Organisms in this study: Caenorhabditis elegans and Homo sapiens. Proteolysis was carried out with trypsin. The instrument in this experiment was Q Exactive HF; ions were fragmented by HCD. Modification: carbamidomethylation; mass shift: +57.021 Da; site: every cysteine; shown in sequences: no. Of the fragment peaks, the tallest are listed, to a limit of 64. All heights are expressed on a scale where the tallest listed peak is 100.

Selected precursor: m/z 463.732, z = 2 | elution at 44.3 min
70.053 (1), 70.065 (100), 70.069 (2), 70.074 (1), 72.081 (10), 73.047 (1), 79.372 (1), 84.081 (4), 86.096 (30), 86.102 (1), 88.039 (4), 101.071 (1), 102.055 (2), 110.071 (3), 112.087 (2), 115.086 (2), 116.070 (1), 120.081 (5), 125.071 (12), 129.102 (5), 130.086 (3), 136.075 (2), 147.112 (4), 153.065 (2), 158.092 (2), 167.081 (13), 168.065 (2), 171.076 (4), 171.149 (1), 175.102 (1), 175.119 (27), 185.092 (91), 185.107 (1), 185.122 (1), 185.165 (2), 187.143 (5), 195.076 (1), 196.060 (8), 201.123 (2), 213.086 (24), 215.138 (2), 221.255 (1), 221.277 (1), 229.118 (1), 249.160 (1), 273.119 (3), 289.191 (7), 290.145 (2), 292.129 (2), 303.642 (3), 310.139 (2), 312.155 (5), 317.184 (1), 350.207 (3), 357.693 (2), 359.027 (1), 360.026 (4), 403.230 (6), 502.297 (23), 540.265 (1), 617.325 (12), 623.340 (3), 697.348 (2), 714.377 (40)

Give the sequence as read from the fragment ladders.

The precursor appears at m/z 463.732 with charge 2+; its neutral mass is 925.449 Da.

y ladder, starting at 19.018 for water plus a proton, read from the C-terminus:
y1 175.119: +156.101 = R
y2 290.145: +115.026 = D
y3 403.230: +113.085 = L/I
y4 502.297: +99.067 = V
y5 617.325: +115.028 = D
y6 714.377: +97.052 = P
MH+ minus the last y ion: 212.08 = possibly D + P (order not shown)

b fragments, read from the N-terminus, starting with one proton (1.007):
b2 213.086: +212.079 = possibly D + P (order not shown)
b3 310.139: +97.053 = P

Combined: (212.079 Da)PDVLDR. These steps give only the mass of each gap. Mass does not tell L from I, so L stands for either.

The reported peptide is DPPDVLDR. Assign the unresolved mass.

212.079: DP, 212.080 by calculation
Total: 925.451 Da calculated, 925.449 Da from the precursor.

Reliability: 99%
Labelled peaks: 175.119 y1 | 290.145 y2 | 403.230 y3 | 502.297 y4 | 617.325 y5 | 714.377 y6 | 357.693 y6^2 | 213.086 b2 | 310.139 b3 | 158.092 y1-NH3 | 273.119 y2-NH3 | 697.348 y6-NH3 | 195.076 b2-H2O | 292.129 b3-H2O | 88.039 a1 | 185.092 a2 | 201.123 internal-LD-CO | 229.118 internal-LD | 312.155 internal-PDV | 540.265 internal-PDVLD | 70.065 Imm-P | 72.081 Imm-V | 86.096 Imm-L/I | 112.087 Imm-R-NH3